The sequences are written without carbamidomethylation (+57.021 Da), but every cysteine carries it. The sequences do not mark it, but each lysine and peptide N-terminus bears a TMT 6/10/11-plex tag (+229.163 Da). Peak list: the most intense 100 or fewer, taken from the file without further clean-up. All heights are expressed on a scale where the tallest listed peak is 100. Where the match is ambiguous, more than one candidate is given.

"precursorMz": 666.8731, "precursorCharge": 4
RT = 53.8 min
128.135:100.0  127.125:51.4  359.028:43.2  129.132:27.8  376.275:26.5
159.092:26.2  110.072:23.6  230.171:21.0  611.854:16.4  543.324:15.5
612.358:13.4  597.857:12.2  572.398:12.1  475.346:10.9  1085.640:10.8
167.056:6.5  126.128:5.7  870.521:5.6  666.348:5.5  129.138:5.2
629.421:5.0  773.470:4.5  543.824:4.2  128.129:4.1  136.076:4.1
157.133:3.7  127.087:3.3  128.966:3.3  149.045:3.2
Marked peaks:
y1 376.275
y2 475.346
y3 572.398
y4 629.421
y6 773.470
y7 870.521
b5 1085.640
b5++ 543.324
b6++ 611.854
Imm-H 110.072
Imm-Y 136.076
Imm-W 159.092
whole tag 230.171
reporter 126.128
reporter 127.125
reporter 128.129
reporter 128.135
reporter 129.132
reporter 129.138
b5++ M+1 543.824
b6++ M+1 612.358
Potential peptides:
1. KTYFSHWADLSPGSGPVK 0.90
Modifications: only the fixed ones; Theoretical neutral mass: 2663.4680 Da; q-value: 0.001; Taxon: Danio rerio

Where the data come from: Origin (species): Danio rerio. Zebrafish were exposed for 21 days to the aromatase inhibitor fadrozole at 0, 0.1, 1 and 10 µg/L in a fish short-term reproduction assay to link aromatase inhibition with reproductive effects. Liver and gonad proteomes of each sex were quantified by TMT-6plex, with the dose groups and replicates pooled into one multiplexed run per tissue. Experimental condition: material: liver; time: 21 days exposure. Protease for the digest: trypsin. The peptides were measured on Q Exactive.